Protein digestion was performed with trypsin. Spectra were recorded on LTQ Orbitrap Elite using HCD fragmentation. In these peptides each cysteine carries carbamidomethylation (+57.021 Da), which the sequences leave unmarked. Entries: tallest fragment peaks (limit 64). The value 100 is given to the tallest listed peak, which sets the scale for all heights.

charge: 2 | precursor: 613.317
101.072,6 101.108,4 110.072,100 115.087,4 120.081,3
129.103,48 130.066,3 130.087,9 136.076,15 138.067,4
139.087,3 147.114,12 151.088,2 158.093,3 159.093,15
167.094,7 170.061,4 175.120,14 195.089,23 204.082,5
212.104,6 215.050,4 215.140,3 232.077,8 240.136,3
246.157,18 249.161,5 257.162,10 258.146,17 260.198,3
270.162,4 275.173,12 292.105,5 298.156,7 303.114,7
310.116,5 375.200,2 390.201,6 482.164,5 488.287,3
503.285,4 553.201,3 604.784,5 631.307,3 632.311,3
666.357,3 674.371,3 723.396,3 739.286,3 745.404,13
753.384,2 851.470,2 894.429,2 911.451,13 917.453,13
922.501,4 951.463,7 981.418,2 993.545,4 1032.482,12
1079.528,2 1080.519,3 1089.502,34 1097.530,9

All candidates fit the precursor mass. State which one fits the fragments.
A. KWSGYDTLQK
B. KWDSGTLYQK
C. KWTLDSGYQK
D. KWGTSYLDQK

D, i.e. KWGTSYLDQK. How many b and y ions match? 6 for A, 6 for B, 6 for C and 10 for D.

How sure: almost certain, 99%
Fragment assignments: y1 = 147.114, y2 = 275.173, y3 = 390.201, y4 = 503.285, y5 = 666.357, y6 = 753.384, y8 = 911.451, y9 = 1097.530, b8 = 951.463, b9 = 1079.528, y1-H2O = 129.103, y1-NH3 = 130.087, y2-H2O = 257.162, y2-NH3 = 258.146, y8-NH3 = 894.429, b2-NH3 = 298.156, a1 = 101.108, Imm-Q = 101.072, Imm-Y = 136.076, Imm-W = 159.093